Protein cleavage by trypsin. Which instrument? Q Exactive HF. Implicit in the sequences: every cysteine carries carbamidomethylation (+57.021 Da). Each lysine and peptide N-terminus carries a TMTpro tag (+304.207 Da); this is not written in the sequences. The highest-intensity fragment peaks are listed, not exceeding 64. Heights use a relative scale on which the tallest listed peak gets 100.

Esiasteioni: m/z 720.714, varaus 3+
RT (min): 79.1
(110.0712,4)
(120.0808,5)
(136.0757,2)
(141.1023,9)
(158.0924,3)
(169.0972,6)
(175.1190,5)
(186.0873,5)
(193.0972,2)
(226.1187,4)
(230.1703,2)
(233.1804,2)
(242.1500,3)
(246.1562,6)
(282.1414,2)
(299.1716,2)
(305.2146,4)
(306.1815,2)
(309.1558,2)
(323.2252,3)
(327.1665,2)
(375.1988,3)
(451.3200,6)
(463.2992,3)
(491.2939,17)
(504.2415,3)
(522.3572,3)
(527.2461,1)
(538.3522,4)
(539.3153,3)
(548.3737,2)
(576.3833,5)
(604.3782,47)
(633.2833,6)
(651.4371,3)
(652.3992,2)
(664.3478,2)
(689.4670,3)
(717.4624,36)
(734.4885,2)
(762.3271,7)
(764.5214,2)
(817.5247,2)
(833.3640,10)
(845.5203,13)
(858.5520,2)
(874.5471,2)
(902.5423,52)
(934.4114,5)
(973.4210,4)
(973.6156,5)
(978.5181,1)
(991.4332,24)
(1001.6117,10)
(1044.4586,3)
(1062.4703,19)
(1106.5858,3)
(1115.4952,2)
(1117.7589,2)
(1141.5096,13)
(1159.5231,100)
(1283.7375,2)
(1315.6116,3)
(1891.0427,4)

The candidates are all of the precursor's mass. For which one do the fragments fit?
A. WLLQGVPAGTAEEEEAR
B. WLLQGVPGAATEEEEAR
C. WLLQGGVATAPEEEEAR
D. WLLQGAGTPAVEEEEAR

WLLQGVPAGTAEEEEAR, listed as A. Count the b and y ions that match: 18 for A, 16 for B, 12 for C and 12 for D.

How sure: high, 99%
Matched peaks: 141.10: internal PA-CO; 158.09: y1-NH3; 169.10: internal PA; 175.12: y1; 186.09: internal QG; 226.12: internal PAG; 242.15: internal LQ; 246.16: y2; 299.17: internal LQG; 305.21: tag ion; 327.17: internal PAGT; 375.20: y3; 463.30: a1; 491.29: b1; 504.24: y4; 527.25: internal PAGTAE; 576.38: a2; 604.38: b2; 633.28: y5; 689.47: a3; 717.46: b3; 762.33: y6; 817.52: a4; 833.36: y7; 845.52: b4; 874.55: a5; 902.54: b5; 934.41: y8; 973.42: y9-H2O; 973.62: a6; 991.43: y9; 1001.61: b6; 1044.46: y10-H2O; 1062.47: y10; 1141.51: y11-H2O; 1159.52: y11; 1315.61: y13